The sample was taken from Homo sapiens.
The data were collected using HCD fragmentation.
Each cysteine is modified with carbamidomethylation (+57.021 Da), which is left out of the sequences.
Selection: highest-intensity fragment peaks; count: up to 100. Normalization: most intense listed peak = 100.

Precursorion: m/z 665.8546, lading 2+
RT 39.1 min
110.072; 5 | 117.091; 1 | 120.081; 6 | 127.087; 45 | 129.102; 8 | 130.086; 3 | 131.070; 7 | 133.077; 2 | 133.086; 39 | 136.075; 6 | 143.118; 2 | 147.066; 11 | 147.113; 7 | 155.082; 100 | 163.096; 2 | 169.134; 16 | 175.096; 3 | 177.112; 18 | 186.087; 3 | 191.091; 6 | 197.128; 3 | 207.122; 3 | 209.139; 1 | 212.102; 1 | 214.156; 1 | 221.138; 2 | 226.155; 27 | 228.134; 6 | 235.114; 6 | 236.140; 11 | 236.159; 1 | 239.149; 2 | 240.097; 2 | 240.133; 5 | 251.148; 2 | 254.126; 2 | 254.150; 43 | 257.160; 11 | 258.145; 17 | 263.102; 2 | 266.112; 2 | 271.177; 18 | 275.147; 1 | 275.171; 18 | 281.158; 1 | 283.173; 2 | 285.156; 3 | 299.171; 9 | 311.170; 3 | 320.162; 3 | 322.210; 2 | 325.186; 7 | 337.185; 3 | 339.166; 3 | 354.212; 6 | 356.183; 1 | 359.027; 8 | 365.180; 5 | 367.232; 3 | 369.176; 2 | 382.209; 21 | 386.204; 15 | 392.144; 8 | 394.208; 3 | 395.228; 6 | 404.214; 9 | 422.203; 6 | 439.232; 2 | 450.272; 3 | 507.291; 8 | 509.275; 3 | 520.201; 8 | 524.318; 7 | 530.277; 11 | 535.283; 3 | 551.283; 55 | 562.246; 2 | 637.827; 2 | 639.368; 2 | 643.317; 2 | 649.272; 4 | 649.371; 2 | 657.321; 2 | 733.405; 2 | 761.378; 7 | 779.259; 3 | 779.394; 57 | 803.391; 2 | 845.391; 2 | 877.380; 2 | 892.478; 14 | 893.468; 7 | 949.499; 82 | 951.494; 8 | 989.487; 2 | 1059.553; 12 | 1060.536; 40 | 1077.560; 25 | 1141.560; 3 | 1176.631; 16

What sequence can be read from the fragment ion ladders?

For the precursor at m/z 665.8546 in charge state 2+, the neutral mass is 1329.695 Da.

y ladder (C-terminus first), start = water + proton (19.018):
y1 147.113: +128.095 = K
y2 275.171: +128.058 = Q
y3 404.214: +129.043 = E
y4 551.283: +147.069 = F
y6 779.394: +228.111 = tentatively D + L/I, or E + V, or M + P, order unknown
y7 892.478: +113.084 = L/I
y8 949.499: +57.021 = G
y9 1077.560: +128.061 = Q
y10 1176.631: +99.071 = V
Remaining mass between the last y ion and MH+: 154.07 = tentatively G + P, order unknown

b series, N-terminal end first, starting from the mass of a proton (1.007):
b2 155.082: +154.075 = tentatively G + P, order unknown
b3 254.150: +99.068 = V
b4 382.209: +128.059 = Q
b5 439.232: +57.023 = G

Together the steps give [154.075 Da]VQGL[228.111 Da]FEQK, with each open stretch written as its mass. I and L are not distinguished.

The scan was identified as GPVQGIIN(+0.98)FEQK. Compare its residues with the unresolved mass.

154.075 Da is GP, whose residues add up to 154.074.
228.111 Da is IN(+0.98), whose residues add up to 228.111.
Whole peptide: calculated 1329.693 Da, measured 1329.695.

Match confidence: confident
Fragment assignments:
147.113 → y1 +K
275.171 → y2 +Q
404.214 → y3 +E
551.283 → y4 +F
779.394 → y6 +IN(+0.98)
892.478 → y7 +I
949.499 → y8 +G
1077.560 → y9 +Q
1176.631 → y10 +V
155.082 → b2 +GP
254.150 → b3 +V
382.209 → b4 +Q
439.232 → b5 +G
129.102 → y1-H2O
130.086 → y1-NH3
257.160 → y2-H2O
258.145 → y2-NH3
386.204 → y3-H2O
761.378 → y6-H2O
1059.553 → y9-H2O
1060.536 → y9-NH3
530.277 → y9-H2O++
236.140 → b3-H2O
365.180 → b4-NH3
422.203 → b5-NH3
535.283 → b6-NH3
127.087 → a2
226.155 → a3
354.212 → a4
169.134 → PV-CO internal
186.087 → QG internal
197.128 → PV internal
228.134 → VQ internal
263.102 → N(+0.98)F internal
285.156 → VQG internal
299.171 → QGI internal
325.186 → PVQ internal
392.144 → N(+0.98)FE internal
520.201 → N(+0.98)FEQ internal
120.081 → Imm-F